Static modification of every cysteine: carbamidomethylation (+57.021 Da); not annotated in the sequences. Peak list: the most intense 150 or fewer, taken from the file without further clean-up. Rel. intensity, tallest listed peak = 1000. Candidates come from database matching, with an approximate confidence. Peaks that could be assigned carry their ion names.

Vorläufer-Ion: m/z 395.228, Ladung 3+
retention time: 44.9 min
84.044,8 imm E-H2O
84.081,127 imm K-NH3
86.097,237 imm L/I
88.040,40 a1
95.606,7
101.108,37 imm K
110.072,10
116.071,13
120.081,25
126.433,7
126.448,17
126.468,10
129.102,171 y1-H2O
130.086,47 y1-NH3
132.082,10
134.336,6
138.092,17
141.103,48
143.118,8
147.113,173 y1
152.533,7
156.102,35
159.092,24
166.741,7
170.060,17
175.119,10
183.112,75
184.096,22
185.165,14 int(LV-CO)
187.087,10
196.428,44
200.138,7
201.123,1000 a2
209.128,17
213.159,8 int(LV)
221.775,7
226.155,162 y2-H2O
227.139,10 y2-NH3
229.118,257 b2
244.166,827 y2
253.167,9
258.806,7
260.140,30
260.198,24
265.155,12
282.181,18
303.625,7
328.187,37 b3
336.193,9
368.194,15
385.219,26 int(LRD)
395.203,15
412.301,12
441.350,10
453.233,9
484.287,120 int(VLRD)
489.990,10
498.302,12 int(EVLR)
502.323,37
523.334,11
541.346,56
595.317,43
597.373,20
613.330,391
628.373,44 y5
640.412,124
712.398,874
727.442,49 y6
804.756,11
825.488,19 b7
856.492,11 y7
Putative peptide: DLVEVLRDPK (very strong)
Mods: none; Chemical formula: C52H90N14O17; Bonds covered: 7 of 9; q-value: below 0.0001; Observed mass: 1182.662 Da

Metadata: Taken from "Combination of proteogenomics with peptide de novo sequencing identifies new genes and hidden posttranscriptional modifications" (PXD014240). Sample organism: Sordaria macrospora. Recorded for this sample: strain: R19027 (wild type); genotype: wild type; genome: PRJNA391581; material: mycelium; time: 7 days; medium: BMM liquid medium; method: trypsin digestion, pH 8. Protein cleavage by trypsin.